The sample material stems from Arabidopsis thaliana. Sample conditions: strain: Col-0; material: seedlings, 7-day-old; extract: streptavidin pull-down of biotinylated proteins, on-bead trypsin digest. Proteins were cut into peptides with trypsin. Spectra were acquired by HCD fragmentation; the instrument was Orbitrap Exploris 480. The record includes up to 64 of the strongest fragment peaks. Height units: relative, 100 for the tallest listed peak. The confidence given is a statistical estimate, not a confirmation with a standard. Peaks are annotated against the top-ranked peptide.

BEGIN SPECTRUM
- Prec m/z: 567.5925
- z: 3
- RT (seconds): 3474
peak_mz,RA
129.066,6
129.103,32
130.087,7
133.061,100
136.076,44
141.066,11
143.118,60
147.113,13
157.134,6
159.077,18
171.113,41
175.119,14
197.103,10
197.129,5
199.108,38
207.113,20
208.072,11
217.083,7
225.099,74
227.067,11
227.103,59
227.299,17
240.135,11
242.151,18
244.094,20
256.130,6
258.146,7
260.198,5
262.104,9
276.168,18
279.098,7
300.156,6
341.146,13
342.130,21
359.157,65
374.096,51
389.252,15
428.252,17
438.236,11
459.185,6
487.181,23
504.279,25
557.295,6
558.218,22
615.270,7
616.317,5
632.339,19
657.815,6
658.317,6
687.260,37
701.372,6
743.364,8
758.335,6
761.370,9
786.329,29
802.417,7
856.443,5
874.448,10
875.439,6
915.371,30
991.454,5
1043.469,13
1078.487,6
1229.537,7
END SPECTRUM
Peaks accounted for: 133.061 is y1 | 197.103 is a2 | 199.108 is internal PE-CO | 225.099 is b2 | 227.103 is internal PE | 240.135 is internal EK-H2O | 244.094 is b4++ | 258.146 is internal EK | 262.104 is y2 | 300.156 is internal AEV | 341.146 is y3-H2O | 342.130 is y3-NH3 | 359.157 is y3 | 374.096 is b3 | 428.252 is internal KDAI | 459.185 is a4 | 487.181 is b4 | 558.218 is b5 | 615.270 is b11++ | 687.260 is b6 | 758.335 is a7 | 786.329 is b7 | 915.371 is b8 | 1043.469 is b9 | 1229.537 is b11
Peptide call: SHC[Methylthio]IAEVEKDAIPEN
How sure: confident
Formula: C70H113N19O26S2 | Error: +0.7 ppm | Share of listed intensity explained: 56% | Bond coverage: 12 of 14 | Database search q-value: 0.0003 | Precursor neutral mass: 1699.756 Da | Specificity: one end was not made by the enzyme